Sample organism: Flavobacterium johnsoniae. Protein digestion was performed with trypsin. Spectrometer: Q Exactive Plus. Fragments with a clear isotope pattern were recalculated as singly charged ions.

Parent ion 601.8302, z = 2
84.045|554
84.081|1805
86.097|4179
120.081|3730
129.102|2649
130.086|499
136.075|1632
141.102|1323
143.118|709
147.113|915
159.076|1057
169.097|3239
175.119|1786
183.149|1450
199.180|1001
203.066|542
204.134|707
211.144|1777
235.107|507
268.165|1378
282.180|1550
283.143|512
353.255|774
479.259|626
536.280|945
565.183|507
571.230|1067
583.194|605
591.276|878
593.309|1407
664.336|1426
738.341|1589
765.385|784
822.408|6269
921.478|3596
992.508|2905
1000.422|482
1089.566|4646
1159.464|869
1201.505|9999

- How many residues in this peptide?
  Length: 13 residues.

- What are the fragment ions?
  147.113 -> y1 +K, 479.259 -> y5, 593.309 -> y6 +N, 664.336 -> y7 +A, 765.385 -> y8 +T, 822.408 -> y9 +G, 921.478 -> y10 +V, 992.508 -> y11 +A, 1089.566 -> y12 +P, 211.144 -> b2 +LP, 282.180 -> b3 +A, 129.102 -> y1-H2O, 130.086 -> y1-NH3, 536.280 -> y12-H2O 2+, 183.149 -> a2, 141.102 -> int. PA-CO, 159.076 -> int. GT, 169.097 -> int. PA, 268.165 -> int. PAV, 84.081 -> K-NH3 immonium, 86.097 -> L/I immonium, 120.081 -> F immonium

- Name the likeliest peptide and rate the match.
  LPAVGTANGFGAK (0.99)

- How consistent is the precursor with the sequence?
  The theoretical value, m/z 601.8300, yields a relative error of +0.3 ppm.

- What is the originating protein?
  prolyl oligopeptidase (BKM63_07525, A0A1J7BVL0), residues 375 to 387.

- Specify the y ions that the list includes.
  y1, y5, y6, y7, y8, y9, y10, y11 and y12.

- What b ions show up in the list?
  b2 and b3.